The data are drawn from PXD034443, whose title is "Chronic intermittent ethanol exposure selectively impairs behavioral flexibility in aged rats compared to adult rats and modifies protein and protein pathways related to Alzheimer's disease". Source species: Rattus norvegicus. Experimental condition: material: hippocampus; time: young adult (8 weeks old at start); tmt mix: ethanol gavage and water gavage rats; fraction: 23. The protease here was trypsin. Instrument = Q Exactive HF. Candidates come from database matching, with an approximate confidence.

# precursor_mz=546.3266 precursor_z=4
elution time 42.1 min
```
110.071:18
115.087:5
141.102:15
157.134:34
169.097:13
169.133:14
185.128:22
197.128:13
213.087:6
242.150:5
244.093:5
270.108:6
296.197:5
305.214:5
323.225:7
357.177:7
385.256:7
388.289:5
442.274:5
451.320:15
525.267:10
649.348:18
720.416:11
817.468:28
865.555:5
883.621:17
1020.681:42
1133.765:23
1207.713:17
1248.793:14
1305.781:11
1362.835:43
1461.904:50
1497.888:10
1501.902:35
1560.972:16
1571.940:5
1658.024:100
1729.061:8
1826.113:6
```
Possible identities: {"LAGDPAPVVNDIHK[+304.2071]K[+304.2071]": "very strong"}
Modified residues: a TMTpro tag on K14 and a TMTpro tag on K15; Formula: C86[13C]14H166N22[15N]4O27; Monoisotopic mass: 2181.2767 Da; Precursor error: +0.3 ppm; Intensity explained: 75%; Bond coverage: 13 of 14; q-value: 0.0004; Residues whose order the peaks leave open: L1-A2
Annotation: [(451.320, "y1 +K[+304.2071]"), (883.621, "y2 +K[+304.2071]"), (1020.681, "y3 +H"), (1133.765, "y4 +I"), (1248.793, "y5 +D"), (1362.835, "y6 +N"), (1461.904, "y7 +V"), (1560.972, "y8 +V"), (1658.024, "y9 +P"), (1729.061, "y10 +A"), (1826.113, "y11 +P"), (185.128, "b2 +LA"), (242.150, "b3 +G"), (357.177, "b4 +D"), (525.267, "b6 +PA"), (157.134, "a2"), (141.102, "int PA-CO"), (169.097, "int PA"), (169.133, "int PV-CO"), (197.128, "int PV"), (213.087, "int DP"), (244.093, "int AGD"), (270.108, "int GDP"), (296.197, "int PVV"), (110.071, "H immonium"), (305.214, "tag ion")]